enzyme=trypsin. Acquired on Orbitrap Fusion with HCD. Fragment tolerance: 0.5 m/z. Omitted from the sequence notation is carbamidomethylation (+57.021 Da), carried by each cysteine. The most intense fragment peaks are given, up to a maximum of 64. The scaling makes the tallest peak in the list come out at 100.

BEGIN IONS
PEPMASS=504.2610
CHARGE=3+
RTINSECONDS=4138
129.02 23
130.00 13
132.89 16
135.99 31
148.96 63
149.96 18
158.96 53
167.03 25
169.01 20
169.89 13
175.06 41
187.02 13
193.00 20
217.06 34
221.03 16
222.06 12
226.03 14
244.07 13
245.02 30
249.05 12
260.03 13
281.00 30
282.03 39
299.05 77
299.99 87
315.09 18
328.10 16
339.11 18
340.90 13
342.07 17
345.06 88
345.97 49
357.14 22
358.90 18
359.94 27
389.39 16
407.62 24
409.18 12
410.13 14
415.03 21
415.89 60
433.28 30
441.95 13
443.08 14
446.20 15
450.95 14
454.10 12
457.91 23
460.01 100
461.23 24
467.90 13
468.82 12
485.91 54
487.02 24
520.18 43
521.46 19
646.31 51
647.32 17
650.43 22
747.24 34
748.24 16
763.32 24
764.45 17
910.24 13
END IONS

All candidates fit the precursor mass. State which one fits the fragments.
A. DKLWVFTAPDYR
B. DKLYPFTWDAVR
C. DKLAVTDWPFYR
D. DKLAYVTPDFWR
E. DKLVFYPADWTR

Option: B; peptide: DKLYPFTWDAVR. Counting the matched b and y ions gives 5 for A, 10 for B, 6 for C, 5 for D and 4 for E.

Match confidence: 0.99
Peaks accounted for: Y immonium (135.99) | W immonium (158.96) | y1 (175.06) | b2-H2O (226.03) | b2 (244.07) | y3-NH3 (328.10) | b3-H2O (339.11) | y3 (345.06) | b3 (357.14) | b7^2 (433.28) | y4-NH3 (443.08) | y4 (460.01) | b4 (520.18) | y5 (646.31) | y5 M+1 (647.32) | y6 (747.24) | y6 M+1 (748.24)